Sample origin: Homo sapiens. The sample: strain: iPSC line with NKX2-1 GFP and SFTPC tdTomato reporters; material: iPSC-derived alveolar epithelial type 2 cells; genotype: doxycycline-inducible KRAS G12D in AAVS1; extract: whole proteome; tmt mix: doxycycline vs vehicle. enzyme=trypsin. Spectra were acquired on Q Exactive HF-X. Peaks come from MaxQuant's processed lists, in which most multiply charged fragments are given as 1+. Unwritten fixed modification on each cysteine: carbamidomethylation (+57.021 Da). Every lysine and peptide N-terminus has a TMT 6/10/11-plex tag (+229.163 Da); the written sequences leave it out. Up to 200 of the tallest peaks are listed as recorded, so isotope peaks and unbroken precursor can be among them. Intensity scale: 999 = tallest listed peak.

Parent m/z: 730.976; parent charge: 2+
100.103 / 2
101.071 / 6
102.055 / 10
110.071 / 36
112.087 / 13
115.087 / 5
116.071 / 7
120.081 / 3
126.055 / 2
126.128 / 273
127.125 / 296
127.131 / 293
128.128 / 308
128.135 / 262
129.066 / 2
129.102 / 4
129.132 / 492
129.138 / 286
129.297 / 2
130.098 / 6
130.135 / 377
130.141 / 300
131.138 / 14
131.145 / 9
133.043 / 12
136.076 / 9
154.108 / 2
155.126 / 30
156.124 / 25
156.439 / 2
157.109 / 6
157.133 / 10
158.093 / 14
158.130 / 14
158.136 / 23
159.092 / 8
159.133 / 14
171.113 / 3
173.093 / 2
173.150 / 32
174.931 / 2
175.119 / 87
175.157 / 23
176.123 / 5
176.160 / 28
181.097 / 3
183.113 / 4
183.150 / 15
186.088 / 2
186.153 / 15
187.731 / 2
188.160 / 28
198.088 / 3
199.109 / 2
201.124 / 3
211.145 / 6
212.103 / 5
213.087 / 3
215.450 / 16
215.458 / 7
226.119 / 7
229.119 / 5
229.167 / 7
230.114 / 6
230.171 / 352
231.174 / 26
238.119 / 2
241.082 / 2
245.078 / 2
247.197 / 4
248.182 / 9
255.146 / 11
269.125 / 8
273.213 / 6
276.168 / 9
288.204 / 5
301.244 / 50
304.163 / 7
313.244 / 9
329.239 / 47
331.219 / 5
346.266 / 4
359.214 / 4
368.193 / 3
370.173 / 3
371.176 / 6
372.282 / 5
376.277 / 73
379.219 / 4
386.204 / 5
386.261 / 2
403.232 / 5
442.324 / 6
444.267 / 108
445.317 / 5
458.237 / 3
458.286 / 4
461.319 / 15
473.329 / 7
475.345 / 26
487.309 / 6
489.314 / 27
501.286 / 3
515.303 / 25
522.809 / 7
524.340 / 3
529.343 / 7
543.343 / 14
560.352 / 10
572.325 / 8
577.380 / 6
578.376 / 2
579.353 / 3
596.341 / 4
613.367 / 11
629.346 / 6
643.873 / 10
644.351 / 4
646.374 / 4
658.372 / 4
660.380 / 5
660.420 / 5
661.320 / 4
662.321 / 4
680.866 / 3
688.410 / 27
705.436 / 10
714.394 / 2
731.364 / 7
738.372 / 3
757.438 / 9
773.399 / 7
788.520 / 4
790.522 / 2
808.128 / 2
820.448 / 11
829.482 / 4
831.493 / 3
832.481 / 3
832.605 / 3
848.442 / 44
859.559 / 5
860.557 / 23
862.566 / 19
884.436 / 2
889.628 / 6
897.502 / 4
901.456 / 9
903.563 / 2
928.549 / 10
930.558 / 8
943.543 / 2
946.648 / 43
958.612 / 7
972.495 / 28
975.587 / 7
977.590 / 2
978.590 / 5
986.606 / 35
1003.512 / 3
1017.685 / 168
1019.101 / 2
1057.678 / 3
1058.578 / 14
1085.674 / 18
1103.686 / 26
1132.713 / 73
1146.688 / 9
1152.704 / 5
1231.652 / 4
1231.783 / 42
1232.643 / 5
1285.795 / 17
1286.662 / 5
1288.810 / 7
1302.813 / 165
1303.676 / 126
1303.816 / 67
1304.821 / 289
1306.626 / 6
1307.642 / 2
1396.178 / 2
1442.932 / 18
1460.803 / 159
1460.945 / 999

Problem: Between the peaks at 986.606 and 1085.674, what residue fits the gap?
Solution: Observed difference: 99.068. Matching residue: valine (V). Residue mass: 99.068.

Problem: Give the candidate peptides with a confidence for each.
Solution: VDAGGKVK 98%

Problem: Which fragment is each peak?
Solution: 1460.945: parent+; 129.132: reporter; 130.135: reporter; 230.171: cleaved tag; 128.128: reporter; 130.141: reporter; 127.125: reporter; 127.131: reporter; 129.138: reporter; 126.128: reporter; 128.135: reporter; 1017.685: y6+; 444.267: b2+; 1132.713: y7+; 376.277: y1+; 301.244: a1+; 329.239: b1+; 946.648: y5+; 986.606: b6+; 231.174: cleaved tag 13C; 475.345: y2+; 515.303: b3+; 1085.674: b7+; 543.343: b7++; 131.138: reporter; 131.145: reporter; 572.325: b4+; 958.612: a6+; 487.309: a3+; 629.346: b5+; 889.628: y4+; 445.317: y4++; 1057.678: a7+; 832.605: y3+